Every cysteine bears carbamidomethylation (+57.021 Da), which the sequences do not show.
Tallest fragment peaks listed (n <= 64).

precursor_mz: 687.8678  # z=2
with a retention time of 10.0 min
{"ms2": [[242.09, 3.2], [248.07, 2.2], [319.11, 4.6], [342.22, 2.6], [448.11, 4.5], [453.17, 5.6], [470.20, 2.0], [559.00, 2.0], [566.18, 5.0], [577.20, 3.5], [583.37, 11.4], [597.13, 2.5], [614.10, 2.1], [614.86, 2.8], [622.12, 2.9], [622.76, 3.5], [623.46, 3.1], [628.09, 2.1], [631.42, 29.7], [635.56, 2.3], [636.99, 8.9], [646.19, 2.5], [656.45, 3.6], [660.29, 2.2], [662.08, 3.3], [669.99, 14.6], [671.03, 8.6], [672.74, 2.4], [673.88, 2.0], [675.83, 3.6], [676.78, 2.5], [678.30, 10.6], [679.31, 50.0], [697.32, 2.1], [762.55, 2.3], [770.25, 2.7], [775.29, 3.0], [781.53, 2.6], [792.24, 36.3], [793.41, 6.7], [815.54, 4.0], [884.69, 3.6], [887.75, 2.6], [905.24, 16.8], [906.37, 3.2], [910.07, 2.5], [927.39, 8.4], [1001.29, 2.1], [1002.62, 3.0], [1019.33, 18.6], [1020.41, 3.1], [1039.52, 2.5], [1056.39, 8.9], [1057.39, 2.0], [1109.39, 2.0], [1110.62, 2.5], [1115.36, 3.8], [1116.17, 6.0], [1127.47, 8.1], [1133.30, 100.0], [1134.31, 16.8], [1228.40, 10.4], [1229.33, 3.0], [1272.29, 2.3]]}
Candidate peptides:
  IKNNINTEEATK - confident, 99%
Formula: C57H99N17O22; Calculated monoisotopic mass: 1373.7151 Da; Error: +4.4 ppm; Matched intensity: 66%; Protein: Restriction endonuclease type I HsdR N-terminal domain-containing protein (C8U37_10572, A0A2T5IMY4); Protein positions: 20-31; Neutral mass: 1373.721 Da
Fragment matches: 242.09 b2, 248.07 y2, 319.11 y3, 448.11 y4, 470.20 b4, 566.18 b5-NH3, 577.20 y5, 583.37 b5, 631.42 y11 2+, 660.29 y6-H2O, 678.30 y6, 697.32 b6, 775.29 y7-NH3, 792.24 y7, 793.41 y7 M+1, 905.24 y8, 906.37 y8 M+1, 927.39 b8, 1001.29 y9-H2O, 1019.33 y9, 1020.41 y9 M+1, 1056.39 b9, 1057.39 b9 M+1, 1109.39 b10-H2O, 1115.36 y10-H2O, 1127.47 b10, 1133.30 y10, 1134.31 y10 M+1, 1228.40 b11, 1229.33 b11 M+1

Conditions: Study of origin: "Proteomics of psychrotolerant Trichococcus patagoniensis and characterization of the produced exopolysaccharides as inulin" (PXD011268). This sample is of Trichococcus patagoniensis origin. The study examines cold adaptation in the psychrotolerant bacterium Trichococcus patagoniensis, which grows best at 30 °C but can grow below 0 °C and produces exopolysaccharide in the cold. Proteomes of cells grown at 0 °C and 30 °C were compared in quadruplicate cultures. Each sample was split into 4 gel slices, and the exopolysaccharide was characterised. Recorded for this sample: strain: DSM 18806T; material: cells; treatment: growth at 0 °C; extract: French press lysate, in-gel tryptic digest; fraction: gel slice c. Protease for the digest: trypsin. Fragmentation: CID; instrument: LTQ Orbitrap. Fragment masses are of low resolution, good to about 0.5 m/z.